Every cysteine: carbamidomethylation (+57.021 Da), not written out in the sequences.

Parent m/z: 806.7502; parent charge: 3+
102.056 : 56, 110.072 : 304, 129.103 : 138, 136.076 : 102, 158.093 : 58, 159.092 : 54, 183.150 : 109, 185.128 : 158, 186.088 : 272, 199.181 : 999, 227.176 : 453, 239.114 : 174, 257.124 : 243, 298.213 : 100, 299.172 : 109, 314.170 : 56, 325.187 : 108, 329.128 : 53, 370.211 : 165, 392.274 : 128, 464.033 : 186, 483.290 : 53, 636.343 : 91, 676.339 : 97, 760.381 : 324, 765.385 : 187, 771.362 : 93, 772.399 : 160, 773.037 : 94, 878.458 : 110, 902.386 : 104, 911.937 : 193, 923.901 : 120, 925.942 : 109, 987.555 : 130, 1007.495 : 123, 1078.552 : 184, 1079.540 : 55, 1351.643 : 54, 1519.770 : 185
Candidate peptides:
  IIANALSSEPACLAEIEEDK[+8.0142]AR[+10.0083]: almost certain, 99%
Molecular formula: C89[13C]12H170N22[15N]6O37S
Calculated monoisotopic mass: 2417.2227 Da
Precursor error: +2.5 ppm
Bond coverage: 12 of 21
From protein: DNA-dependent protein kinase catalytic subunit (PRKDC, P78527)
Position in protein: 3336-3357
Stretches of unproven order: N4-A5, S7-E9, P10-A11, C12-L13, A14-E15, E18-D19, K20-A21
Labelled peaks: y1 = 185.128, y3 = 392.274, y5 = 636.343, y6 = 765.385, y7 = 878.458, y9 = 1078.552, y11++ = 676.339, y13 = 1519.770, y13++ = 760.381, y16++ = 911.937, b2 = 227.176, b3 = 298.213, b5 = 483.290, a2 = 199.181, int(AN-CO) = 158.093, int(AN) = 186.088, int(ANA) = 257.124, int(IAN) = 299.172, int(LAE) = 314.170, int(PAC) = 329.128, int(IANA) = 370.211, imm(E) = 102.056

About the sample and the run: The sample: organism: Homo sapiens; hepatitis C virus; strain: Huh7.5; material: cell lysate streptavidin pull-down; extract: biotinylated proteins, streptavidin enrichment, in-gel trypsin digest. Digestion of the proteins employed trypsin. Mass spectrometer Q Exactive, fragmentation HCD.